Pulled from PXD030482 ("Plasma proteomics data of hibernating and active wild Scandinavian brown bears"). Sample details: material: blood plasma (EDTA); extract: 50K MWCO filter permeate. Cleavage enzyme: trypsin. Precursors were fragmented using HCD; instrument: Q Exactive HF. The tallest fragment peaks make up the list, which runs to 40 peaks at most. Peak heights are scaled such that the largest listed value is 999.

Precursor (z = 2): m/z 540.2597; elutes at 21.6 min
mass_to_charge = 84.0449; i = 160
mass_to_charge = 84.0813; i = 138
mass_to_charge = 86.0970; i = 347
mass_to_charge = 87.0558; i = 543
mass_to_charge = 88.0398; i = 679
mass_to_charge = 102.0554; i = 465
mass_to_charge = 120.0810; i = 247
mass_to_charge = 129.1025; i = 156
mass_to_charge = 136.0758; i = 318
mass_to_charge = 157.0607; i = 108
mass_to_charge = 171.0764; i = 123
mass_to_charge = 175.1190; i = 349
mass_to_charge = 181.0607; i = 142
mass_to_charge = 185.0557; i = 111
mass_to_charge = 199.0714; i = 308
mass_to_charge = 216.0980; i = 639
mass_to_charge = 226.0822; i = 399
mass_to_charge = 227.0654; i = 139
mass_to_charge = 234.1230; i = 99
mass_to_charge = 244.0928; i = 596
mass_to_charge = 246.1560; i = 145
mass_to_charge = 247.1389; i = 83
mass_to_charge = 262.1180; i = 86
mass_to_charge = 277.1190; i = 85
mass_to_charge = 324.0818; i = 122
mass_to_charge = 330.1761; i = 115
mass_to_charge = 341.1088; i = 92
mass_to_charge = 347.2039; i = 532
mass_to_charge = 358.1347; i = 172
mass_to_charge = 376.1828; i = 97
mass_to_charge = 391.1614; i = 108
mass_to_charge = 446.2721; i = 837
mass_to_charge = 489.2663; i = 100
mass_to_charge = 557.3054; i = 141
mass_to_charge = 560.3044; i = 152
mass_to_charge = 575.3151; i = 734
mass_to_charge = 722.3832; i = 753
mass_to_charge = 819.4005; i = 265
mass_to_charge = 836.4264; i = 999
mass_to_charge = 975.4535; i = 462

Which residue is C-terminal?
That is arginine (R).

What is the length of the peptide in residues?
The peptide has 9 residues.

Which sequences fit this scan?
NENFEVTAR [secure, 99%]

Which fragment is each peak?
836.4264 → y7
446.2721 → y4
722.3832 → y6
575.3151 → y5
216.0980 → a2
244.0928 → b2
87.0558 → a1
347.2039 → y3
102.0554 → Imm-E
226.0822 → b2-H2O
175.1190 → y1
819.4005 → y7-NH3
120.0810 → Imm-F
358.1347 → b3
84.0449 → Imm-E-H2O
246.1560 → y2
557.3054 → y5-H2O
227.0654 → b2-NH3
330.1761 → y3-NH3
391.1614 → internal ENF
234.1230 → internal NF-CO
341.1088 → b3-NH3
262.1180 → internal NF
277.1190 → internal FE

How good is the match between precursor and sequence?
The theoretical m/z is 540.2594, which gives an error of +0.5 ppm.

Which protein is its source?
Complement C3 (C3, A0A8M1FPW0, Ursus maritimus), residues 1328 to 1336; number of other genes with the same peptide: 1.

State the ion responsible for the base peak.
m/z 836.4264 is identified as y7, representing the last 7 residues (NFEVTAR), charge 1+.

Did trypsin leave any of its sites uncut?
The peptide contains none.